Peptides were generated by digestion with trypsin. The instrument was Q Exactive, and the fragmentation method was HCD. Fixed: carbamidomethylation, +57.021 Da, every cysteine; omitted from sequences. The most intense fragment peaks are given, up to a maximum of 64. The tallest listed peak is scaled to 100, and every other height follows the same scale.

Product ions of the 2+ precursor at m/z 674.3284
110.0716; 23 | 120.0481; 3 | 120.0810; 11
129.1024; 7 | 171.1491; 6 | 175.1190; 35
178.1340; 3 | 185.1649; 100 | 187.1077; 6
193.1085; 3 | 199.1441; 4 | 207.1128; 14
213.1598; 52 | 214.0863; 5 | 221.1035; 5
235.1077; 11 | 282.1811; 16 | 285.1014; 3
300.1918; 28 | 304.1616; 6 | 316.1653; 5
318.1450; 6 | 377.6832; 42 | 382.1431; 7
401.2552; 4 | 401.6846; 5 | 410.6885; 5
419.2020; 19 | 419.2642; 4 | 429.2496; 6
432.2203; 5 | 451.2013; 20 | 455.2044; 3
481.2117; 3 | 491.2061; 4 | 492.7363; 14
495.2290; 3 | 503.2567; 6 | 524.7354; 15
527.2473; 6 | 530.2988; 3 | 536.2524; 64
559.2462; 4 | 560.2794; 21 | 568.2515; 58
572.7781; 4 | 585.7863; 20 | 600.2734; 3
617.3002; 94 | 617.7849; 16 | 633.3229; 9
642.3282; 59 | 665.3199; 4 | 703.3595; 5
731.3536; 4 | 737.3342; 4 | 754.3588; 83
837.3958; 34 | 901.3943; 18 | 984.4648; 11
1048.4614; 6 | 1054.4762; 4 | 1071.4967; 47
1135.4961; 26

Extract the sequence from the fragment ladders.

The precursor is at m/z 674.3284, its charge is 2+, and its neutral mass is 1346.642 Da.

Series: y; read from: C-terminus; start: water plus a proton (19.018):
y1 175.1190: +156.1012 = R
y2 304.1616: +129.0426 = E
y3 432.2203: +128.0587 = Q
y4 503.2567: +71.0364 = A
y5 560.2794: +57.0227 = G
y6 617.3002: +57.0208 = G
y7 754.3588: +137.0586 = H
y8 901.3943: +147.0355 = M(+15.99)
y9 1048.4614: +147.0671 = F
y10 1135.4961: +87.0347 = S
Subtracting the last y ion from MH+: 212.15 = a gap that fits L/I + V (order open)

b series, reading in from the N-terminus, initial value a proton (1.007):
b2 213.1598: +212.1525 = a gap that fits L/I + V (order open)
b3 300.1918: +87.0320 = S
b? 731.3536: +431.1618 = a gap, left open

These steps get as far as (212.1525 Da)SFM(+15.99)HGGAQER, leaving the gaps open.

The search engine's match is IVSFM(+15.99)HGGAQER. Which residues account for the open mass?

Gap 212.1525 -> IV (212.152)
Peptide mass: 1346.640 Da (calculated).

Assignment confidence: confident, 99%
Fragment assignments: {"imm(H)": 110.0716, "imm(F)": 120.0810, "y1": 175.1190, "a2": 185.1649, "int VS": 187.1077, "int SF-CO": 207.1128, "b2": 213.1598, "int SF": 235.1077, "b3-H2O": 282.1811, "int M(+15.99)H": 285.1014, "b3": 300.1918, "y2": 304.1616, "y7^2": 377.6832, "int SFM(+15.99)": 382.1431, "y8-CH4SO^2": 419.2020, "b4-H2O": 429.2496, "y3": 432.2203, "y8^2": 451.2013, "int VSFM(+15.99)": 481.2117, "y9-CH4SO^2": 492.7363, "y4": 503.2567, "y9^2": 524.7354, "b5-CH4SO": 530.2988, "y10-CH4SO^2": 536.2524, "y10-H2O^2": 559.2462, "y5": 560.2794, "y10^2": 568.2515, "y11-CH4SO^2": 585.7863, "y6-NH3": 600.2734, "y6": 617.3002, "y11^2": 617.7849, "p-CH4SO^2": 642.3282, "p-H2O^2": 665.3199, "a6": 703.3595, "b6": 731.3536, "y7-NH3": 737.3342, "y7": 754.3588, "y8-CH4SO": 837.3958, "y8": 901.3943, "y9-CH4SO": 984.4648, "y9": 1048.4614, "y10-CH4SO": 1071.4967, "y10": 1135.4961}